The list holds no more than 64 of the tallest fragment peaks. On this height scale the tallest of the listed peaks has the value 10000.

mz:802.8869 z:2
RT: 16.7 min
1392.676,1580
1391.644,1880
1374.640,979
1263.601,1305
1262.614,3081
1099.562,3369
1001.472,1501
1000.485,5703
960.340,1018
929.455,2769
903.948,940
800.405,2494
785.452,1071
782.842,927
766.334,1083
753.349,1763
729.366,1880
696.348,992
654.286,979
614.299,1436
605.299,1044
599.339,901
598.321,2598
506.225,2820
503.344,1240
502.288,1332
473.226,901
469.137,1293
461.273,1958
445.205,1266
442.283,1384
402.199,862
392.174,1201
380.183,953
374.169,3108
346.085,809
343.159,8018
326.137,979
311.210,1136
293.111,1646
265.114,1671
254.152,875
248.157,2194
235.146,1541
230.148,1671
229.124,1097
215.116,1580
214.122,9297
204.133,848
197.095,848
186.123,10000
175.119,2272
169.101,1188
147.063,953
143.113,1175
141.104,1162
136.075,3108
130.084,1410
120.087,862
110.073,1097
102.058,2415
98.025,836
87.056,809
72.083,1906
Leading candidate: NVEYVAEAMHNVTK
Match probability: 0.99
Other possibilities: n/a
Modified residues: none
Error: -4.5 ppm
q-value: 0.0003
From protein: Aspartate aminotransferase (412675, A0A7M7R6C8)
Organism: Apis mellifera
Neutral mass: 1603.759 Da
Order not fixed by the main ion series: N1-V2, N11-V12, T13-K14
Peaks accounted for:
ion	m/z
Imm-V	72.083
a1	87.056
Imm-H	110.073
y1-NH3	130.084
Imm-Y	136.075
a2	186.123
b2-NH3	197.095
b2	214.122
y2-H2O	230.148
y2	248.157
int EY-CO	265.114
int EY	293.111
b3-NH3	326.137
b3	343.159
int VEY-H2O	374.169
int VEY	392.174
y4	461.273
b4	506.225
y5	598.321
b5	605.299
y12++	696.348
y6	729.366
y7	800.405
y8	929.455
y9	1000.485
y9 isotope	1001.472
y10	1099.562
y11	1262.614
y11 isotope	1263.601
y12-NH3	1374.640
y12	1391.644

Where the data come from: The analysed material came from Apis mellifera. Semen from mature males pooled, sperm pelleted by repeated centrifugation in Hayes solution; trypsin digestion; MudPIT: strong cation exchange then C18 reverse-phase HPLC on Agilent QTOF; 2D PAGE spots on C18 with Agilent ion trap. Experimental condition: material: sperm; time: adult male, 2-3 weeks after emergence; method: MudPIT, strong cation exchange then C18, Agilent QTOF. Digestion protease: trypsin.